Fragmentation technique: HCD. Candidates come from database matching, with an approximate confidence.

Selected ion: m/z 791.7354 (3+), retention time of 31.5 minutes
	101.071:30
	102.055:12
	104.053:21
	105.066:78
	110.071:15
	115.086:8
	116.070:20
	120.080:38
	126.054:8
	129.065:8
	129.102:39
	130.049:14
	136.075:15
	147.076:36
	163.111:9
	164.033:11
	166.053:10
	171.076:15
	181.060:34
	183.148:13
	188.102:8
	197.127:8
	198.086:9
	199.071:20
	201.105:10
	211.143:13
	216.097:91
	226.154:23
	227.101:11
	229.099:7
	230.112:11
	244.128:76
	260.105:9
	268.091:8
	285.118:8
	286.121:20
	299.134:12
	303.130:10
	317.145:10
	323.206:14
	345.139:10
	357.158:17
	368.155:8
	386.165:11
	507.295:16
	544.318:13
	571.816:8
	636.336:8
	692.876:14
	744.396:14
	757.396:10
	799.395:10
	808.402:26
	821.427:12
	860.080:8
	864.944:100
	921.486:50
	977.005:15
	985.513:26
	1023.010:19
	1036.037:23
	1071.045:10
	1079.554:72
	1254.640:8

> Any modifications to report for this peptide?
No modifications to list.

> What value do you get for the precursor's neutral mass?
Evaluating 3 × (m/z − 1.00728) gives 2372.184 Da.

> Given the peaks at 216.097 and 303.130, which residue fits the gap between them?
A residue mass of 87.032, that of serine (S), matches the observed gap of 87.033.

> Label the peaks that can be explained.
| m/z | ion |
|---|---|
| 101.07 | immonium Q |
| 102.06 | immonium E |
| 188.10 | a2 |
| 198.09 | b2-H2O |
| 199.07 | b2-NH3 |
| 216.10 | b2 |
| 230.11 | TQ internal |
| 285.12 | b3-H2O |
| 299.13 | QST-H2O internal |
| 303.13 | b3 |
| 317.15 | QST internal |
| 345.14 | SQE internal |
| 386.17 | b4-H2O |
| 507.30 | y8^2+ |
| 544.32 | y4 |
| 571.82 | y9^2+ |
| 636.34 | y10^2+ |
| 692.88 | y11^2+ |
| 744.40 | y6 |
| 757.40 | y12^2+ |
| 821.43 | y13^2+ |
| 864.94 | y14^2+ |
| 921.49 | y15^2+ |
| 977.01 | y16-NH3^2+ |
| 985.51 | y16^2+ |
| 1036.04 | y17^2+ |
| 1071.05 | y18-NH3^2+ |
| 1079.55 | y18^2+ |
| 1254.64 | y10-NH3 |

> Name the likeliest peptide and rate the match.
SQSTQISQELEELRAEQQRL
P(correct): 0.99

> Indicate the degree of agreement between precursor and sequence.
Error in ppm: -3.7 (calculated m/z 791.7383).

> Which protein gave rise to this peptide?
Low affinity immunoglobulin epsilon Fc receptor (FCER2, P06734), residues 83 to 102.

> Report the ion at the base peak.
You are looking at y14^2+ at m/z 864.944, which corresponds to the last 14 residues (SQELEELRAEQQRL), charge 2+.